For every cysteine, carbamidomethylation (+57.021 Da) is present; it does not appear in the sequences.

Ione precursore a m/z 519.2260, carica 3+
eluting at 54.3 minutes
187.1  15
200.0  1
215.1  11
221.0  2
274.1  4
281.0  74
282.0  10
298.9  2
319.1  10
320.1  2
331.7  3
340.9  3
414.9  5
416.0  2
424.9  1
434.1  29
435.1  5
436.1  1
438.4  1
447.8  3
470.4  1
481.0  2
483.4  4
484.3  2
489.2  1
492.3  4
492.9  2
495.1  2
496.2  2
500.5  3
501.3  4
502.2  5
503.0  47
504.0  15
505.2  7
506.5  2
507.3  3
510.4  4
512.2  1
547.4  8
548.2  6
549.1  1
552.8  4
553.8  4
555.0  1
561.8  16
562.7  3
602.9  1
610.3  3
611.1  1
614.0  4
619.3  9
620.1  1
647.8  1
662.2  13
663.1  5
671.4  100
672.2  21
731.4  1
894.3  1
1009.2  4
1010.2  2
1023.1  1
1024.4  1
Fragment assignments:
319.1,y3+
434.1,y4+
547.4,y5+
274.1,y5++
662.2,y6+
331.7,y6++
614.0,y10++
671.4,y11++
215.1,b2+
894.3,b7+
1009.2,b8+
561.8,b9++
619.3,b10++
552.8,b9-H2O++
610.3,b10-H2O++
187.1,a2+
435.1,y4+ isotope
663.1,y6+ isotope
1010.2,b8+ isotope
Suggested sequence: DVDTHYYDLDGSR 0.99
PTMs: none
Elemental formula: C66H94N18O26
Monoisotopic mass: 1554.6587 Da
Share of listed intensity explained: 48%
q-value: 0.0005
From protein: Uncharacterized protein (A0A220K8L8)
Position in protein: 37-49
Order not shown by the fragments: D1-V2, T4-Y7, G11-R13

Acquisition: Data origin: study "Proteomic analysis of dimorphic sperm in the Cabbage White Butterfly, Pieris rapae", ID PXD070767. Organism of origin: Pieris rapae rapae. The digest was prepared with trypsin. Run on Orbitrap Fusion Lumos, fragmented with CID. The fragment scans are low resolution (about ±0.5 m/z).